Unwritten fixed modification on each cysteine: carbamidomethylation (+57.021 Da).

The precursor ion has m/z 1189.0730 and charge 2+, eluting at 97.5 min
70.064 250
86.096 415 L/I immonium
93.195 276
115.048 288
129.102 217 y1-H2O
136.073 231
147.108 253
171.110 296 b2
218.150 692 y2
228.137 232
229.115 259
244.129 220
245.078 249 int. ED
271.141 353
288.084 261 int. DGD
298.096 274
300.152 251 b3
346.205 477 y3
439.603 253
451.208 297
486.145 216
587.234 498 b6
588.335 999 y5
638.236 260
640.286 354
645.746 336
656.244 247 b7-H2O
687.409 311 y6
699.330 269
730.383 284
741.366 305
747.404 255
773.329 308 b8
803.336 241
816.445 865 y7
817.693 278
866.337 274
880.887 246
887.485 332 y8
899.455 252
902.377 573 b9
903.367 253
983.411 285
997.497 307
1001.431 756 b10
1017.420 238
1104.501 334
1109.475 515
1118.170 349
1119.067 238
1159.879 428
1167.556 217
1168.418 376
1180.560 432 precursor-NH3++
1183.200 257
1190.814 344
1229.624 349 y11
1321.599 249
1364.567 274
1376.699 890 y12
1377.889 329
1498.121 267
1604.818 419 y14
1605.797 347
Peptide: GIEDGDSVEVFNDLAEVELQAK (confidence 99%)
Mods: none
Theoretical neutral mass: 2376.1333 Da
Error: -0.8 ppm
Bonds covered: 13 of 21
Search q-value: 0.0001
Protein: Respiratory nitrate reductase subunit alpha (narG, I3R9M9)
Residues: 884-905
Order not shown by the fragments: G1-I2, D4-D6, S7-V8, N12-L14, E18-L19, A21-K22

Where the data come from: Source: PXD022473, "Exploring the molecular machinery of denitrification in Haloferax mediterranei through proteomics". Organism: Haloferax mediterranei ATCC 33500. Sample details: strain: R-4 (ATCC 33500); material: membrane fraction (detergent micelles); genotype: wild type; treatment: anaerobic with 50 mM nitrate (denitrifying); time: 6 days anaerobic incubation; medium: 20% salt water with 0.5% yeast extract; extract: Triton X-100 solubilised membrane proteins; method: reversed-phase peptide LC, positive ESI QTOF, Auto MS/MS. Protein digestion was performed with trypsin. Tandem mass spectra were obtained by CID.